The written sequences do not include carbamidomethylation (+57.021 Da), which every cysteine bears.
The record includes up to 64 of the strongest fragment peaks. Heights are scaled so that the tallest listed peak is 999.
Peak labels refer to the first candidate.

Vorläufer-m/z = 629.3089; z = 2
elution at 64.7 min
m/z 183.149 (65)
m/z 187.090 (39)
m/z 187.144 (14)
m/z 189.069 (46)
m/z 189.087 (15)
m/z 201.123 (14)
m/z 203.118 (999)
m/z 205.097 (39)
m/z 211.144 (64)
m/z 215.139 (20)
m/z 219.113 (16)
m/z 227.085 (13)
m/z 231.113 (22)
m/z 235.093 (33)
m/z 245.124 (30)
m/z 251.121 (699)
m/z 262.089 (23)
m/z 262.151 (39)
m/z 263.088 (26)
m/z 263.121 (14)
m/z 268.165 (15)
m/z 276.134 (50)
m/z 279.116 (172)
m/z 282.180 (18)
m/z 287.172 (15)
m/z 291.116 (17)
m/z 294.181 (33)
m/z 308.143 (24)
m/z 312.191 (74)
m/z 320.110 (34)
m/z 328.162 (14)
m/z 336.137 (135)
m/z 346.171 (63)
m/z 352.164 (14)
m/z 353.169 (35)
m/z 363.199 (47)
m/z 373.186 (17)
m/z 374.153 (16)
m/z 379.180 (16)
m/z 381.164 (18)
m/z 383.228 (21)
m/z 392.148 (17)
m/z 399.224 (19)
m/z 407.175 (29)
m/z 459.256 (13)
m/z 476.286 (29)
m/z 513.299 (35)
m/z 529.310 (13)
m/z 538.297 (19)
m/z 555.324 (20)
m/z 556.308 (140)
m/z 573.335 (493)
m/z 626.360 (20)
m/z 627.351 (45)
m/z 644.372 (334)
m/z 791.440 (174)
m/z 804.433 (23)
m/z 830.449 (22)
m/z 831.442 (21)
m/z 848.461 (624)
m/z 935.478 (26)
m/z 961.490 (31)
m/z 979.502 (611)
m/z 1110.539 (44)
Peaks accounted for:
262.151 y2 +SR
363.199 y3 +T
476.286 y4 +L
573.335 y5 +P
287.172 y5++
644.372 y6 +A
791.440 y7 +F
848.461 y8 +G
979.502 y9 +M
1110.539 y10 +M
279.116 b2 +FM
245.124 y2-NH3
346.171 y3-NH3
459.256 y4-NH3
555.324 y5-H2O
556.308 y5-NH3
626.360 y6-H2O
627.351 y6-NH3
830.449 y8-H2O
831.442 y8-NH3
961.490 y9-H2O
392.148 b3-H2O
251.121 a2
183.149 int. PL-CO
187.144 int. LT-CO
189.069 int. MG
189.087 int. TS
205.097 int. GF
211.144 int. PL
215.139 int. LT
219.113 int. FA
235.093 int. MM-CO
263.088 int. MM
276.134 int. GFA
282.180 int. APL
294.181 int. PLT-H2O
312.191 int. PLT
320.110 int. MMG
336.137 int. MGF
373.186 int. GFAP
383.228 int. APLT
399.224 int. PLTS
407.175 int. MGFA
Interpretation: FMMGFAPLTSR (very high)
Modified residues: none
Molecular formula: C57H88N14O14S2
Monoisotopic mass: 1256.6046 Da
Intensity explained: 76%
Cleavages seen: 9 of 10
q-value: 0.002
Peptide ends: one end was not made by the enzyme
Stretches of unproven order: S10-R11

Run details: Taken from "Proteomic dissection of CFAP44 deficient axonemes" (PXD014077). Species: Leishmania mexicana MHOM/GT/2001/U1103. The sample: strain: MHOM/GT/2001/U1103 Cas9 T7; material: flagellar skeletons (axonemes) of promastigotes; genotype: parental (Cas9 T7); extract: detergent- and salt-insoluble flagellar skeleton fraction. Peptides were produced with trypsin as the protease. Mass spectrometer Q Exactive, fragmentation HCD.